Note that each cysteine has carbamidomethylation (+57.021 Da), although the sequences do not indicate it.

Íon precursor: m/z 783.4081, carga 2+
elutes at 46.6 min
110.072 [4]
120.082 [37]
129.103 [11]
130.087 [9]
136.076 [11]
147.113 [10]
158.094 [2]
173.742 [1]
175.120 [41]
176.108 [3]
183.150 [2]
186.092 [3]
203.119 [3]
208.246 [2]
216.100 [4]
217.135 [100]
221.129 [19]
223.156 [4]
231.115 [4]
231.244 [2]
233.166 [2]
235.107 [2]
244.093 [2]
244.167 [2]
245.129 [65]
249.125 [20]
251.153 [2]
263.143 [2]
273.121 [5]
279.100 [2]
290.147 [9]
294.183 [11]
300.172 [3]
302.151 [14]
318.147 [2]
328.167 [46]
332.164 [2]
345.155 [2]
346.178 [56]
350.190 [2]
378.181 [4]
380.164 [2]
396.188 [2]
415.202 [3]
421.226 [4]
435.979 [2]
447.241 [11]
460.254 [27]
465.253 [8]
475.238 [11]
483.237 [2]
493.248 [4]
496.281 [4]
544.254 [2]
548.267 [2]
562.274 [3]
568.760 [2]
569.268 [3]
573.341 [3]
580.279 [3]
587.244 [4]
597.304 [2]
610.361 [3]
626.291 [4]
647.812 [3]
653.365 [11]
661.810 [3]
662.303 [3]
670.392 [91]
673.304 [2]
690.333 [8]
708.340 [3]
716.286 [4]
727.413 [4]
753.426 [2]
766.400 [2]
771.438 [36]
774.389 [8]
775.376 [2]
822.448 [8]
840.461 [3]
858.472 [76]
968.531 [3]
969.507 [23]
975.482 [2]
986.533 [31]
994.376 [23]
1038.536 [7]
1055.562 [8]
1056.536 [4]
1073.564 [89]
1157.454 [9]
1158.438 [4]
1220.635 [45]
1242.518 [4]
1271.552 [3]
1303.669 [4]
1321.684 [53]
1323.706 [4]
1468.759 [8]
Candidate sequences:
1) PFTFSQSTPIGLDR (prob. 99%)
Modified residues: none; Elemental formula: C71H108N18O22; Calculated monoisotopic mass: 1564.7886 Da; Error: +8.4 ppm; Matched intensity: 79%; Backbone bonds with an ion: 12 of 13; Source protein: Spermatogenesis-associated protein 13 (SPATA13, Q96N96); Residues: 72-85; Protein's organism: Homo sapiens; Precursor neutral mass: 1564.802 Da; Order taken from the database: G11-L12
Ions assigned: 175.120: y1 | 290.147: y2 | 460.254: y4 | 573.341: y5 | 670.392: y6 | 771.438: y7 | 858.472: y8 | 986.533: y9 | 1073.564: y10 | 1220.635: y11 | 1321.684: y12 | 1468.759: y13 | 245.129: b2 | 346.178: b3 | 493.248: b4 | 580.279: b5 | 708.340: b6 | 158.094: y1-NH3 | 273.121: y2-NH3 | 653.365: y6-NH3 | 753.426: y7-H2O | 840.461: y8-H2O | 421.226: y8-NH3 2+ | 969.507: y9-NH3 | 1055.562: y10-H2O | 1056.536: y10-NH3 | 1303.669: y12-H2O | 328.167: b3-H2O | 475.238: b4-H2O | 562.274: b5-H2O | 690.333: b6-H2O | 217.135: a2 | 465.253: a4 | 216.100: internal SQ | 221.129: internal FT-CO | 231.115: internal FT-H2O | 235.107: internal FS | 249.125: internal FT | 496.281: internal PIGLD | 120.082: Imm-F

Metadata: The sample was sourced from Homo sapiens. Digest: trypsin. Fragmentation = HCD.